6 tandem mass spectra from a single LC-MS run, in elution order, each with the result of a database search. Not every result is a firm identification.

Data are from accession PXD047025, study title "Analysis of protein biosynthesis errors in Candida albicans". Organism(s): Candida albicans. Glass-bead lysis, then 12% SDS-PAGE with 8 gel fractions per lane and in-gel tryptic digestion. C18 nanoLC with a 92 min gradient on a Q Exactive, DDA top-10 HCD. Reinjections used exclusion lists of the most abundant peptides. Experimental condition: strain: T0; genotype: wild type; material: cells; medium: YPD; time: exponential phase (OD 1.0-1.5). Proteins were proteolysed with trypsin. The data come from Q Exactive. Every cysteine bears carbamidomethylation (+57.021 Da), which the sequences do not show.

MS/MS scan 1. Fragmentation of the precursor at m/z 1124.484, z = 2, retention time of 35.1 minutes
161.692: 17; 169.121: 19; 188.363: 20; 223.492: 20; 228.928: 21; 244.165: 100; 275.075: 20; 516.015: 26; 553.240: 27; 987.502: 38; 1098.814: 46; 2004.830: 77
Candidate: KAEDEEEDEGEIDETGLDPK
Probability correct: 60%
Identified fragments:
161.692: 17 "?"; 169.121: 19 "?"; 188.363: 20 "?"; 223.492: 20 "?"; 228.928: 21 "?"; 244.165: 100 "y2"; 275.075: 20 "?"; 516.015: 26 "?"; 553.240: 27 "?"; 987.502: 38 "y9"; 1098.814: 46 "?"; 2004.830: 77 "b18"

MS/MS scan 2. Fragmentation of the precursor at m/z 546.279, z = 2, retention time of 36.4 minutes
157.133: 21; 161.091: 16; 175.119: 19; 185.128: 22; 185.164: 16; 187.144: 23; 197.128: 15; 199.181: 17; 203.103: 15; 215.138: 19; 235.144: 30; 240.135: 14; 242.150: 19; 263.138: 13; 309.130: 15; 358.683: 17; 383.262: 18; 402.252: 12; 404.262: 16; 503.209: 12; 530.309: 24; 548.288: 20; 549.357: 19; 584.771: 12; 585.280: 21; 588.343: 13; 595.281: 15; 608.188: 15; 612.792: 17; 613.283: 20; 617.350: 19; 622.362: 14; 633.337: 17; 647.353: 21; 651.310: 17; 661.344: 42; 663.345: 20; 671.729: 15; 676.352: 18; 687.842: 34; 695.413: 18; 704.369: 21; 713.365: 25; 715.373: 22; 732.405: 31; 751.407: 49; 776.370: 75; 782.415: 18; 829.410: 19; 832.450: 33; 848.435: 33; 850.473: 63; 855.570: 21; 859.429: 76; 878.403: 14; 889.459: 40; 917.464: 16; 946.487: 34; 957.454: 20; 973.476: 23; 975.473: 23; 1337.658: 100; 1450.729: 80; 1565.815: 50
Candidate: TTIDMGAGIGR
Probability correct: 99%
Identified fragments:
157.133: 21 "?"; 161.091: 16 "?"; 175.119: 19 "y1"; 185.128: 22 "?"; 185.164: 16 "?"; 187.144: 23 "?"; 197.128: 15 "?"; 199.181: 17 "?"; 203.103: 15 "b2"; 215.138: 19 "?"; 235.144: 30 "?"; 240.135: 14 "?"; 242.150: 19 "?"; 263.138: 13 "?"; 309.130: 15 "?"; 358.683: 17 "?"; 383.262: 18 "?"; 402.252: 12 "y4"; 404.262: 16 "?"; 503.209: 12 "?"; 530.309: 24 "y6"; 548.288: 20 "?"; 549.357: 19 "?"; 584.771: 12 "?"; 585.280: 21 "?"; 588.343: 13 "?"; 595.281: 15 "?"; 608.188: 15 "?"; 612.792: 17 "?"; 613.283: 20 "?"; 617.350: 19 "?"; 622.362: 14 "?"; 633.337: 17 "?"; 647.353: 21 "?"; 651.310: 17 "?"; 661.344: 42 "y7"; 663.345: 20 "?"; 671.729: 15 "?"; 676.352: 18 "?"; 687.842: 34 "?"; 695.413: 18 "?"; 704.369: 21 "?"; 713.365: 25 "?"; 715.373: 22 "?"; 732.405: 31 "?"; 751.407: 49 "?"; 776.370: 75 "y8"; 782.415: 18 "?"; 829.410: 19 "?"; 832.450: 33 "?"; 848.435: 33 "?"; 850.473: 63 "?"; 855.570: 21 "?"; 859.429: 76 "?"; 878.403: 14 "?"; 889.459: 40 "y9"; 917.464: 16 "?"; 946.487: 34 "?"; 957.454: 20 "?"; 973.476: 23 "y10-NH3"; 975.473: 23 "?"; 1337.658: 100 "?"; 1450.729: 80 "?"; 1565.815: 50 "?"

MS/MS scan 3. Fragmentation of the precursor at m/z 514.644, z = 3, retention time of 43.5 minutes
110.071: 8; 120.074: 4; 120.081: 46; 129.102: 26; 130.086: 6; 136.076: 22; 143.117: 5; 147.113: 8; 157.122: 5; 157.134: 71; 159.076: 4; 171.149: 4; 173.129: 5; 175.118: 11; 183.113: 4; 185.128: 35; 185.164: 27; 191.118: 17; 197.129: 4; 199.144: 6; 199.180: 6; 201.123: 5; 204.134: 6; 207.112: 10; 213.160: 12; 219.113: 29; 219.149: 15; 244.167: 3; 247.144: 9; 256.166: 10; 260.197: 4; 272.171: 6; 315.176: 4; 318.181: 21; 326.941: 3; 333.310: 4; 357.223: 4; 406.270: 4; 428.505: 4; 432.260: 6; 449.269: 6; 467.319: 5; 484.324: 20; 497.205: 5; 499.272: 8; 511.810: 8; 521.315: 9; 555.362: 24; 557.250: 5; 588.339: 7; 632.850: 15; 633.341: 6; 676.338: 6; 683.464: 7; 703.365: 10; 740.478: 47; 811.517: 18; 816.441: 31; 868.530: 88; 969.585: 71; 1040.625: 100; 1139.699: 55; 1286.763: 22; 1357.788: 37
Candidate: AIAFVATGAGKAPVLR
Probability correct: 99%
Identified fragments:
110.071: 8 "?"; 120.074: 4 "?"; 120.081: 46 "imm(F)"; 129.102: 26 "?"; 130.086: 6 "?"; 136.076: 22 "?"; 143.117: 5 "?"; 147.113: 8 "?"; 157.122: 5 "?"; 157.134: 71 "a2"; 159.076: 4 "TG internal"; 171.149: 4 "?"; 173.129: 5 "?"; 175.118: 11 "y1"; 183.113: 4 "?"; 185.128: 35 "b2"; 185.164: 27 "VL-CO internal"; 191.118: 17 "AF-CO internal"; 197.129: 4 "PV internal"; 199.144: 6 "?"; 199.180: 6 "?"; 201.123: 5 "?"; 204.134: 6 "?"; 207.112: 10 "?"; 213.160: 12 "VL internal"; 219.113: 29 "AF internal"; 219.149: 15 "FV-CO internal"; 244.167: 3 "?"; 247.144: 9 "FV internal"; 256.166: 10 "b3"; 260.197: 4 "?"; 272.171: 6 "?"; 315.176: 4 "?"; 318.181: 21 "AFV internal"; 326.941: 3 "?"; 333.310: 4 "?"; 357.223: 4 "?"; 406.270: 4 "?"; 428.505: 4 "?"; 432.260: 6 "?"; 449.269: 6 "?"; 467.319: 5 "?"; 484.324: 20 "y4"; 497.205: 5 "?"; 499.272: 8 "?"; 511.810: 8 "y11-H2O++"; 521.315: 9 "?"; 555.362: 24 "y5"; 557.250: 5 "?"; 588.339: 7 "?"; 632.850: 15 "?"; 633.341: 6 "?"; 676.338: 6 "?"; 683.464: 7 "y6"; 703.365: 10 "?"; 740.478: 47 "y7"; 811.517: 18 "y8"; 816.441: 31 "?"; 868.530: 88 "y9"; 969.585: 71 "y10"; 1040.625: 100 "y11"; 1139.699: 55 "y12"; 1286.763: 22 "y13"; 1357.788: 37 "y14"

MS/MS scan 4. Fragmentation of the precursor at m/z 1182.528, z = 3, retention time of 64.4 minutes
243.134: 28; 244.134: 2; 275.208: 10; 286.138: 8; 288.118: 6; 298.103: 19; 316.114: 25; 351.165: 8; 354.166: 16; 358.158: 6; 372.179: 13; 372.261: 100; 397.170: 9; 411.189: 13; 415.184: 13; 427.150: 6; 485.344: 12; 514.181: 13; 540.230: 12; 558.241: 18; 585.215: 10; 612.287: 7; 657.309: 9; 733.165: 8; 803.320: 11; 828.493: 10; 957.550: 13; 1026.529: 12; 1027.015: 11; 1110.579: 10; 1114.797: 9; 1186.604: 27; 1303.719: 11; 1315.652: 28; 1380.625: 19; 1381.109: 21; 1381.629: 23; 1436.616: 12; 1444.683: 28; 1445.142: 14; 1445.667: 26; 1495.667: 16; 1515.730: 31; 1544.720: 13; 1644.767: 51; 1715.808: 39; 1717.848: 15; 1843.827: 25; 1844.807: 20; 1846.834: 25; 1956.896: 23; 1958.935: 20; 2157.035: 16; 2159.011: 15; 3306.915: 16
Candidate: ELEGEVEGTEDAEAELEAEAEENDESANAIPKK
Probability correct: 99%
Identified fragments:
243.134: 28 "b2"; 244.134: 2 "?"; 275.208: 10 "y2"; 286.138: 8 "GEV internal"; 288.118: 6 "EGT internal"; 298.103: 19 "EGE-H2O internal"; 316.114: 25 "EGE internal"; 351.165: 8 "?"; 354.166: 16 "b3-H2O"; 358.158: 6 "?"; 372.179: 13 "b3"; 372.261: 100 "y3"; 397.170: 9 "?"; 411.189: 13 "b4-H2O"; 415.184: 13 "EGEV internal"; 427.150: 6 "?"; 485.344: 12 "y4"; 514.181: 13 "?"; 540.230: 12 "b5-H2O"; 558.241: 18 "b5"; 585.215: 10 "?"; 612.287: 7 "?"; 657.309: 9 "b6"; 733.165: 8 "?"; 803.320: 11 "?"; 828.493: 10 "y8"; 957.550: 13 "?"; 1026.529: 12 "?"; 1027.015: 11 "?"; 1110.579: 10 "?"; 1114.797: 9 "?"; 1186.604: 27 "y11"; 1303.719: 11 "?"; 1315.652: 28 "y12"; 1380.625: 19 "y26++"; 1381.109: 21 "?"; 1381.629: 23 "?"; 1436.616: 12 "y27-NH3++"; 1444.683: 28 "y13"; 1445.142: 14 "y27++"; 1445.667: 26 "?"; 1495.667: 16 "?"; 1515.730: 31 "y14"; 1544.720: 13 "?"; 1644.767: 51 "y15"; 1715.808: 39 "y16"; 1717.848: 15 "?"; 1843.827: 25 "?"; 1844.807: 20 "?"; 1846.834: 25 "?"; 1956.896: 23 "?"; 1958.935: 20 "?"; 2157.035: 16 "?"; 2159.011: 15 "?"; 3306.915: 16 "?"

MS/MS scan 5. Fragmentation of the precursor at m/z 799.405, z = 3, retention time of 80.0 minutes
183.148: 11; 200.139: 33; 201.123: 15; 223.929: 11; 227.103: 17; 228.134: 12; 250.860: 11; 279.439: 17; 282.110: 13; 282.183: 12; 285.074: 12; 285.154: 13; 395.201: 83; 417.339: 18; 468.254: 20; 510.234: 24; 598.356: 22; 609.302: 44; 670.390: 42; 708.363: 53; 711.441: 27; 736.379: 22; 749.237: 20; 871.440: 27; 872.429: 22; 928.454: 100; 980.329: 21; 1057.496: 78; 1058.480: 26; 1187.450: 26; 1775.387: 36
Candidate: NLSGLIISPESEVEGYVVDGYR
Probability correct: 90%
Identified fragments:
183.148: 11 "?"; 200.139: 33 "a2"; 201.123: 15 "LS internal"; 223.929: 11 "?"; 227.103: 17 "PE internal"; 228.134: 12 "b2"; 250.860: 11 "?"; 279.439: 17 "?"; 282.110: 13 "?"; 282.183: 12 "?"; 285.074: 12 "?"; 285.154: 13 "?"; 395.201: 83 "y3"; 417.339: 18 "?"; 468.254: 20 "b5-NH3"; 510.234: 24 "y4"; 598.356: 22 "b6"; 609.302: 44 "y5"; 670.390: 42 "?"; 708.363: 53 "y6"; 711.441: 27 "b7"; 736.379: 22 "?"; 749.237: 20 "?"; 871.440: 27 "y7"; 872.429: 22 "?"; 928.454: 100 "y8"; 980.329: 21 "?"; 1057.496: 78 "y9"; 1058.480: 26 "?"; 1187.450: 26 "?"; 1775.387: 36 "?"

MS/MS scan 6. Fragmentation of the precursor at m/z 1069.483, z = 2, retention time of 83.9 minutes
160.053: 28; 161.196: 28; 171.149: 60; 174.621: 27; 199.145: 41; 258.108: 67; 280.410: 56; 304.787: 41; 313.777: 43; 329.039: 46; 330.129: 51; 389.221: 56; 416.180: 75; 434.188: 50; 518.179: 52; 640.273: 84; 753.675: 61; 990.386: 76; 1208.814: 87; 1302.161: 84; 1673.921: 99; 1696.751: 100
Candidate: VVVDDYFYADEQFLQESA
Probability correct: 60%
Identified fragments:
160.053: 28 "?"; 161.196: 28 "?"; 171.149: 60 "a2"; 174.621: 27 "?"; 199.145: 41 "b2"; 258.108: 67 "?"; 280.410: 56 "?"; 304.787: 41 "?"; 313.777: 43 "?"; 329.039: 46 "?"; 330.129: 51 "?"; 389.221: 56 "?"; 416.180: 75 "y4-H2O"; 434.188: 50 "y4"; 518.179: 52 "?"; 640.273: 84 "?"; 753.675: 61 "?"; 990.386: 76 "?"; 1208.814: 87 "?"; 1302.161: 84 "?"; 1673.921: 99 "?"; 1696.751: 100 "?"